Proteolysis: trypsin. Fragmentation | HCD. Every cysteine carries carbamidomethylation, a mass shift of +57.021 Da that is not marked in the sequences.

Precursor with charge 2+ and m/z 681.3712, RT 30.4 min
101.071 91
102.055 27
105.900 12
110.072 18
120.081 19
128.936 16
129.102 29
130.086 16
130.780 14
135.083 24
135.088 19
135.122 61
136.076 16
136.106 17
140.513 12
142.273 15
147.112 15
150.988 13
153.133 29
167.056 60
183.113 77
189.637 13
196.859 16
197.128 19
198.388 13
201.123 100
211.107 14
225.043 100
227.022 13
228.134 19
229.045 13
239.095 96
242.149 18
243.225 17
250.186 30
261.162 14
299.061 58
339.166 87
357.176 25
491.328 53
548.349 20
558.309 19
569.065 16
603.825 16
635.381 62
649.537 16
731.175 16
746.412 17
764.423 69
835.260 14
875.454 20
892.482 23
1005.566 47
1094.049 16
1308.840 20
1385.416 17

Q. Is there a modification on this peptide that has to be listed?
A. Yes, as follows: a heavy SILAC label on K12.

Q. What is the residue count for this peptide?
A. 12 residues long.

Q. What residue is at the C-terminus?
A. Lysine, i.e. K.

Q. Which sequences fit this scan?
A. EVQLEQSGPQLK[+6.0201]
Assignment confidence: 0.90
Alternatives: EVQLQESGPQLK[+6.0201], 0.05
These differ by one swap of neighbours.

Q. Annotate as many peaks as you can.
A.
m/z 101.071: imm. Q
m/z 102.055: a(1)
m/z 135.122: y(1)-H2O
m/z 136.106: y(1)-NH3
m/z 153.133: y(1)
m/z 201.123: a(2)
m/z 211.107: b(2)-H2O
m/z 339.166: b(3)-H2O
m/z 357.176: b(3)
m/z 491.328: y(4)
m/z 548.349: y(5)
m/z 558.309: y(10)-H2O 2+
m/z 635.381: y(6)
m/z 746.412: y(7)-NH3
m/z 875.454: y(8)-NH3
m/z 892.482: y(8)
m/z 1005.566: y(9)

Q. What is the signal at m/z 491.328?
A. What appears at m/z 491.328 is y(4), namely the last 4 residues (PQLK), charge 1+.

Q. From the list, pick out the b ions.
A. b3.

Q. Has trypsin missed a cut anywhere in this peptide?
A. Count: 0.

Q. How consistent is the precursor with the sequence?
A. Theory gives m/z 681.3720; the error is then -1.1 ppm.